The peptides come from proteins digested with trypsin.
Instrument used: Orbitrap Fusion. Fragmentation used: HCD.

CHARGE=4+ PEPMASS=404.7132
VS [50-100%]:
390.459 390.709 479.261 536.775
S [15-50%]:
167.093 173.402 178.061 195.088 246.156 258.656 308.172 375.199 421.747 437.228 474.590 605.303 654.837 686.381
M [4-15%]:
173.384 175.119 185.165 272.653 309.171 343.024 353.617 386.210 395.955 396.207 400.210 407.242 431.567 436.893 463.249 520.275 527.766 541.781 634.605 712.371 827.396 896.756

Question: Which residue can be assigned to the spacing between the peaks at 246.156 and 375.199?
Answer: The distance between the peaks is 129.043, which fits the residue mass of glutamate (E), 129.043.

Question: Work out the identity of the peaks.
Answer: y1 +R 175.119, y2 +A 246.156, y3 +E 375.199, y6 +PTL 686.381, y7++ +R 421.747, y8++ +D 479.261, y9++ +D 536.775, y10++ +H 605.303, y11++ +V 654.837, y11+++ 436.893, y12+++ +I 474.590, y13+++ +H 520.275, y13++++ 390.459, b2 +GH 195.088, b3 +I 308.172, b4 +V 407.242, b5++ +H 272.653, y9-H2O++ 527.766, a2 167.093, parent-H2O++++ 400.210, y13++++ M+1 390.709, y11+++ M+1 437.228

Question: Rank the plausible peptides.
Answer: GHIVHDDRPTLEAR - 0.99